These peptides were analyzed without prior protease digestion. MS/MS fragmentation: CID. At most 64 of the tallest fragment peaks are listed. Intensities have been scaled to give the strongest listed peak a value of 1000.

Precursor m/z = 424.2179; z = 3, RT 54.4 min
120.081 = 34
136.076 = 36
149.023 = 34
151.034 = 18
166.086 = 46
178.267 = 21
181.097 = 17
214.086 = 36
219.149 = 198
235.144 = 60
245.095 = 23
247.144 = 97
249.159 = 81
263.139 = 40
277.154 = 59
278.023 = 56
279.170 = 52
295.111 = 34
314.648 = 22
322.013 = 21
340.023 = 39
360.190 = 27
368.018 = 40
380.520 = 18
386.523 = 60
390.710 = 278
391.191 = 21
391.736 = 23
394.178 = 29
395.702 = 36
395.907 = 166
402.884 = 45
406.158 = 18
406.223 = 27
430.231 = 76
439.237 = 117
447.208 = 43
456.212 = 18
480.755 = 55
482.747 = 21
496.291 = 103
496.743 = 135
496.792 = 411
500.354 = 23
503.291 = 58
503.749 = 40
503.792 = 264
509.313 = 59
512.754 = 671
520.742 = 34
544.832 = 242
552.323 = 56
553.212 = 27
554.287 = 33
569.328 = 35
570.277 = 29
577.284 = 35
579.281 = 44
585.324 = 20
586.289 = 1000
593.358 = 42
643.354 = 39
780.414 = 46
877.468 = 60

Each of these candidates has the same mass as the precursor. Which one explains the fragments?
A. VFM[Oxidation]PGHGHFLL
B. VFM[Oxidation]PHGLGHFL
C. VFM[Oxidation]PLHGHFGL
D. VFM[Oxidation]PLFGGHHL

Choose B, VFM[Oxidation]PHGLGHFL. Looking at matched b and y ions, we get 9 for A, 13 for B, 9 for C and 10 for D.

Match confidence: confident, 99%
Peak assignments:
- 120.081: immonium F
- 219.149: a2
- 245.095: int. M[Oxidation]P
- 247.144: b2
- 279.170: y2
- 295.111: int. FM[Oxidation]
- 314.648: b5++
- 390.710: y7++
- 394.178: b3
- 402.884: parent-CH4SO+++
- 439.237: y8++
- 480.755: y9-CH4SO++
- 496.743: b9++
- 512.754: y9++
- 554.287: y10-CH4SO++
- 570.277: b10++
- 586.289: y10++
- 643.354: y6
- 780.414: y7
- 877.468: y8